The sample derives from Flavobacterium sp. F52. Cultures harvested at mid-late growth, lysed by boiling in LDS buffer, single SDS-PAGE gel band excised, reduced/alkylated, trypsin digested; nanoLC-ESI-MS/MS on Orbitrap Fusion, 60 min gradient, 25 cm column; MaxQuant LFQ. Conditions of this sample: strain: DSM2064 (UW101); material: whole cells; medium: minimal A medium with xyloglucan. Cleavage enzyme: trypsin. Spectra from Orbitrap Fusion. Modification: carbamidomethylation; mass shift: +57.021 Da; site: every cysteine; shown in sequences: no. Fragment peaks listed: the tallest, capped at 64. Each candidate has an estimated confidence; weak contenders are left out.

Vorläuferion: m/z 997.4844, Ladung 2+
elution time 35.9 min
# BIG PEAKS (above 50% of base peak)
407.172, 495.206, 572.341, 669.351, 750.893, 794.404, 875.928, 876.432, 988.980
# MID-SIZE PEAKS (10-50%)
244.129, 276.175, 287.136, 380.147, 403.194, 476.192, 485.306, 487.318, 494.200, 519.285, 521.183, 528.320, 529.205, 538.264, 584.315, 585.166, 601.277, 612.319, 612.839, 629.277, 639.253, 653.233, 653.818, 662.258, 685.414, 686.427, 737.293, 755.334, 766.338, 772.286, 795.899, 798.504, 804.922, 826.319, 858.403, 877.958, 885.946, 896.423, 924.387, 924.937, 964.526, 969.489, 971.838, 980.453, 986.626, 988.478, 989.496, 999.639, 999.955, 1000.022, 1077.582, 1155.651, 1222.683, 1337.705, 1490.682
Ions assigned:
876.432 → y16^2+ isotope
572.341 → y6
988.980 → prec-17^2+
669.351 → y13^2+
407.172 → b3
794.404 → y15^2+
875.928 → y16^2+
750.893 → y14^2+
772.286 → b6
485.306 → y5
755.334 → b13^2+
494.200 → b4
1222.683 → y12
685.414 → y7
639.253 → b5-18
988.478 → prec-18^2+
476.192 → b4-18
798.504 → y8
826.319 → b7-17
1337.705 → y13
Peptide: GWYSYN[Deamidated]ADTHIISPIAGK
Confidence: almost certain, 99%
Could also be: none
Mods: deamidation on N6
Monoisotopic mass: 1992.9581 Da
Precursor error: -2.0 ppm
Share of listed intensity explained: 44%
Cleavages seen: 9 of 17
Measured neutral mass: 1992.954 Da